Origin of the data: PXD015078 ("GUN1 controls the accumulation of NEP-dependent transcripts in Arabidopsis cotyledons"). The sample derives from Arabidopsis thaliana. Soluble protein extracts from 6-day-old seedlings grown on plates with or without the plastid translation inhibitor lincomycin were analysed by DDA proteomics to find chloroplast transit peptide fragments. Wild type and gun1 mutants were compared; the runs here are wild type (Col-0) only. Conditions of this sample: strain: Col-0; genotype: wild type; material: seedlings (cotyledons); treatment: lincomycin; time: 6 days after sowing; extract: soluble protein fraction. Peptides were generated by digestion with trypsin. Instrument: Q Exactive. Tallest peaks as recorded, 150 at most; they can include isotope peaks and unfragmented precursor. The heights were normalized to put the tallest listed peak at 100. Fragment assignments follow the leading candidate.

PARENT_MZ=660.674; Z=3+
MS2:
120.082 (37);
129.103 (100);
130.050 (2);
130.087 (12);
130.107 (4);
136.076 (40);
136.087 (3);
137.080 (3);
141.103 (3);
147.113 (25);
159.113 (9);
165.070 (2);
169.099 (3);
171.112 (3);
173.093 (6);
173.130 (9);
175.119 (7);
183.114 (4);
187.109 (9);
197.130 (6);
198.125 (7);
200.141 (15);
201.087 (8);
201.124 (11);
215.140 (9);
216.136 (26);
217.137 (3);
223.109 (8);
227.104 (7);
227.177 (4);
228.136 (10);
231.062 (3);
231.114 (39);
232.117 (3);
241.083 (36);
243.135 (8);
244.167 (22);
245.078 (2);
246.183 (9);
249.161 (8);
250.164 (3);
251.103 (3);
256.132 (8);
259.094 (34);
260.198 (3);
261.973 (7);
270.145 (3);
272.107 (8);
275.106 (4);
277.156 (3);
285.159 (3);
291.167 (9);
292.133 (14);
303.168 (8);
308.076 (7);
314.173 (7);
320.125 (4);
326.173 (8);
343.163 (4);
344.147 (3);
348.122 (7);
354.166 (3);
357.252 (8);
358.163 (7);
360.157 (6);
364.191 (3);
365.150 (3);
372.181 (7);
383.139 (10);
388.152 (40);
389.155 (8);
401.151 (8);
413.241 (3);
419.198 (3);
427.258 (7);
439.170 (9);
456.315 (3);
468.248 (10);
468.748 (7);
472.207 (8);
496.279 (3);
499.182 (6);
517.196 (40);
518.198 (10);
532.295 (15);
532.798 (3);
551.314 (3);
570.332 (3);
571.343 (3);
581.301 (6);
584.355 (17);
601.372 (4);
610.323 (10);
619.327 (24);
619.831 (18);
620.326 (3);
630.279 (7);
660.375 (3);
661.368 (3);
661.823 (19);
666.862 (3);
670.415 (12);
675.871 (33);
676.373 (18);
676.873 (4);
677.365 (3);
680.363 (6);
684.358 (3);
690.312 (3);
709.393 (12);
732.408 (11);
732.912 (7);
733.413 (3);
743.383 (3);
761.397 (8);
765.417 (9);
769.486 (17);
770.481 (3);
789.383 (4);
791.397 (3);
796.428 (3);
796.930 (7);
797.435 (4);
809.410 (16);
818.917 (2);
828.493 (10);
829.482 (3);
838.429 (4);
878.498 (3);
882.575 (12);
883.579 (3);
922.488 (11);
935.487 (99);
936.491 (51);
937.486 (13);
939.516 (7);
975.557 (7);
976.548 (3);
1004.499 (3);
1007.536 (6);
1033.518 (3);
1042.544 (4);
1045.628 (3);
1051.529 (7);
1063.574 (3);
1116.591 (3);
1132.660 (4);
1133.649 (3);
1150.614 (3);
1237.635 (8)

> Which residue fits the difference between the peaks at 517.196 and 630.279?
The gap amounts to 113.083; the matching residue is leucine or isoleucine (L/I) at residue mass 113.084.

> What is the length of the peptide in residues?
The peptide has 17 residues.

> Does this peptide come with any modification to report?
Yes. Reportable: cyclisation to pyroglutamate on the N-terminus.

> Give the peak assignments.
147.113 [y(1)], 246.183 [y(2)], 496.279 [y(4)], 610.323 [y(5)], 709.393 [y(6)], 838.429 [y(7)], 935.487 [y(8)], 468.248 [y(8)++], 1063.574 [y(9)], 532.295 [y(9)++], 1150.614 [y(10)], 1237.635 [y(11)], 619.327 [y(11)++], 675.871 [y(12)++], 732.408 [y(13)++], 796.930 [y(14)++], 388.152 [b(3)], 517.196 [b(4)], 630.279 [b(5)], 129.103 [y(1)-H2O], 130.087 [y(1)-NH3], 666.862 [y(12)-H2O++], 499.182 [b(4)-H2O], 231.114 [a(2)], 360.157 [a(3)], 173.130 [int LS-CO], 183.114 [int LS-H2O], 198.125 [int SK-H2O], 201.124 [int LS], 215.140 [int EI-CO], 216.136 [int SK], 223.109 [int SY-CO], 227.104 [int PE], 227.177 [int IL], 241.083 [int EE-H2O], 243.135 [int EI], 251.103 [int SY], 259.094 [int EE], 285.159 [int SSK-H2O], 303.168 [int SSK], 326.173 [int PEV], 343.163 [int EVN], 354.166 [int EEI-H2O], 365.150 [int NSY], 372.181 [int EEI], 690.312 [int PEVNSY], 120.082 [imm. F], 136.076 [imm. Y], 130.107 [y(1)-H2O isotope], 137.080 [imm. Y isotope], 217.137 [int SK isotope], 232.117 [a(2) isotope], 389.155 [b(3) isotope], 468.748 [y(8)++ isotope], 518.198 [b(4) isotope], 532.798 [y(9)++ isotope], 619.831 [y(11)++ isotope], 676.373 [y(12)++ isotope], 676.873 [y(12)++ 2nd isotope], 732.912 [y(13)++ isotope], 733.413 [y(13)++ 2nd isotope], 797.435 [y(14)++ isotope], 936.491 [y(8) isotope], 937.486 [y(8) 2nd isotope]

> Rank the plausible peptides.
- (pyro)-QFEEILSSKPEVNSYVK (0.98)